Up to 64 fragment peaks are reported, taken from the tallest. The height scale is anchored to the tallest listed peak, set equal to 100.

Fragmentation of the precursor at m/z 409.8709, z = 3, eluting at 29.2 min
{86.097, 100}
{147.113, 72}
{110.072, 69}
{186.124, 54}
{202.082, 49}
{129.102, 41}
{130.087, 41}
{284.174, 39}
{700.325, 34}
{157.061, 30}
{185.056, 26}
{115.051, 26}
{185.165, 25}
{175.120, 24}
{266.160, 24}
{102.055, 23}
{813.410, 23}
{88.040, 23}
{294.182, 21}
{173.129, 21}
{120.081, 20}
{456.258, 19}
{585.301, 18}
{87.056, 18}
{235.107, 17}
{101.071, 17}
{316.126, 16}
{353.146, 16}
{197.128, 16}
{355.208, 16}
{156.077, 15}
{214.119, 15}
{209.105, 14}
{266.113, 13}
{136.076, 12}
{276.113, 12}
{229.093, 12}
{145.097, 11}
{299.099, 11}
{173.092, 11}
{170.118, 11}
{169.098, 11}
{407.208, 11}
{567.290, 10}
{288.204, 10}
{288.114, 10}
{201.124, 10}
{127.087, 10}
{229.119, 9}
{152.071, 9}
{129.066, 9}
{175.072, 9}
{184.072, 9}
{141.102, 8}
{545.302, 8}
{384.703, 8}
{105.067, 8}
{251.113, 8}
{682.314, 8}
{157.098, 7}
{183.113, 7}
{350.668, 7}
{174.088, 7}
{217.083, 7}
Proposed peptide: SNNVLDETAHK - 0.99
Error: +1.4 ppm; Intensity explained: 67%; Backbone bonds with an ion: 9 of 10; Protein: Nicotinic receptor-associated protein 4 (nra-4, H2KYE0); Protein positions: 822-832; Organism: Caenorhabditis elegans; Residues whose order the peaks leave open: S1-N2
Assignments: 147.11 [y1] | 284.17 [y2] | 355.21 [y3] | 456.26 [y4] | 585.30 [y5] | 700.33 [y6] | 350.67 [y6²⁺] | 813.41 [y7] | 407.21 [y7²⁺] | 202.08 [b2] | 316.13 [b3] | 129.10 [y1-H2O] | 130.09 [y1-NH3] | 266.16 [y2-H2O] | 567.29 [y5-H2O] | 682.31 [y6-H2O] | 184.07 [b2-H2O] | 185.06 [b2-NH3] | 299.10 [b3-NH3] | 174.09 [a2] | 145.10 [int. TA-CO] | 173.09 [int. TA] | 186.12 [int. NV-CO] | 201.12 [int. LD-CO] | 209.11 [int. AH] | 214.12 [int. NV] | 229.09 [int. NN] | 229.12 [int. LD] | 86.10 [Imm-L/I] | 87.06 [Imm-N] | 88.04 [Imm-D] | 102.06 [Imm-E] | 110.07 [Imm-H]

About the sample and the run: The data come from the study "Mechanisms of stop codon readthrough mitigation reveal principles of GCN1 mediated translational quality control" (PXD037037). Species listed for the study: Caenorhabditis elegans and Homo sapiens. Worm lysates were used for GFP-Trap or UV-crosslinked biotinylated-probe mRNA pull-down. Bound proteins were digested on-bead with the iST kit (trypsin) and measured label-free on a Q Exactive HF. The proteins underwent trypsin digestion. The fragmentation method was HCD, and the measurements were made on Q Exactive HF.